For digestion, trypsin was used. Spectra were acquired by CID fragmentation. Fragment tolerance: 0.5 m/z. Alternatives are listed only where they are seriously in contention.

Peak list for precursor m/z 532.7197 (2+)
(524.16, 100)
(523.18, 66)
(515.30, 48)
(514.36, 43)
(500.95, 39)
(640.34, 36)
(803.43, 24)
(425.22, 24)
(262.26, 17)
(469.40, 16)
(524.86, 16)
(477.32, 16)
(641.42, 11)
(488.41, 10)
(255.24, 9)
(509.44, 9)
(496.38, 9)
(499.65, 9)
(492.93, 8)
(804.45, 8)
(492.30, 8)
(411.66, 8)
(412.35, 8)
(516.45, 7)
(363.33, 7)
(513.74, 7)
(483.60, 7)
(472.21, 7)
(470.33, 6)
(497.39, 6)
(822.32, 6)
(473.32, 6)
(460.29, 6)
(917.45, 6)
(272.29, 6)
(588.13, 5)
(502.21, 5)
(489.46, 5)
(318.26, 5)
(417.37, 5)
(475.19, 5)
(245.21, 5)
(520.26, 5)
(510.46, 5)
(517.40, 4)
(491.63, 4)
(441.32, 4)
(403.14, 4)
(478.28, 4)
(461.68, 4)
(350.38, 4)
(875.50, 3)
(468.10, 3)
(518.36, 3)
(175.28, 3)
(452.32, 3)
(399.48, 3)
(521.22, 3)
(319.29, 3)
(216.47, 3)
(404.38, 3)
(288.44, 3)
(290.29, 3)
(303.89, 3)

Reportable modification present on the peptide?
Yes, the peptide bears oxidation on M1.

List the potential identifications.
M[+15.9949]NYYNTDK
Match probability: 0.99

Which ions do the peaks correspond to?
363.33 = y3, 477.32 = y4, 640.34 = y5, 917.45 = y7, 425.22 = b3, 460.29 = y4-NH3, 262.26 = y2 or b2, 803.43 = y6 or b6, 524.16 = precursor-H2O^2+, 478.28 = y4 iso1, 641.42 = y5 iso1

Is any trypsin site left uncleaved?
Missed sites: 0.